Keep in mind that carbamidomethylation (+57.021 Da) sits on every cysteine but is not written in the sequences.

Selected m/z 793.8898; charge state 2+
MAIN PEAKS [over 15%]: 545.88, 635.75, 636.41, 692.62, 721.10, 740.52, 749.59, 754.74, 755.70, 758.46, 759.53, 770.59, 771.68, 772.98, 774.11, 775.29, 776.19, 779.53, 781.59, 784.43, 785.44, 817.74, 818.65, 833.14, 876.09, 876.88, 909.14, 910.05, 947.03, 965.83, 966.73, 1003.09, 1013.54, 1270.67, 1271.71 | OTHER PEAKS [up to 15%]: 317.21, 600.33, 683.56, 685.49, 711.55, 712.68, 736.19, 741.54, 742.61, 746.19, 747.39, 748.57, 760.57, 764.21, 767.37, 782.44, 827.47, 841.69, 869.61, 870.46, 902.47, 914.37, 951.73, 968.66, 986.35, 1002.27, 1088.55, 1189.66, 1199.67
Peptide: AAALATWNDVDAALGGA
Match confidence: 90%
Modifications: none
Theoretical neutral mass: 1585.7736 Da
Source protein: Hexosyltransferase (CHLRE_02g119400v5, A0A2K3E3I5)
Protein positions: 472-488
Precursor neutral mass: 1585.765 Da
Residues whose order the peaks leave open: A1-A5, N8-D9, D11-A12, L14-A17
Ion assignments: 317.21 y4+; 685.49 b7+; 902.47 y10+; 914.37 b9+; 1013.54 b10+; 1088.55 y11+; 1189.66 y12+; 1199.67 b12+; 1270.67 b13+; 1271.71 b13+ isotope

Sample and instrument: organism=Chlamydomonas reinhardtii. Conditions of this sample: run type: fraction series; strain: UTEX 2337 (cell wall-less); material: whole cells; extract: nuclear extract (CelLytic PN kit); method: size exclusion fractionation (BioSep-SEC-s4000), Orbitrap Fusion; fraction: 34. Digest: trypsin. The fragment scans are low resolution (about ±0.5 m/z).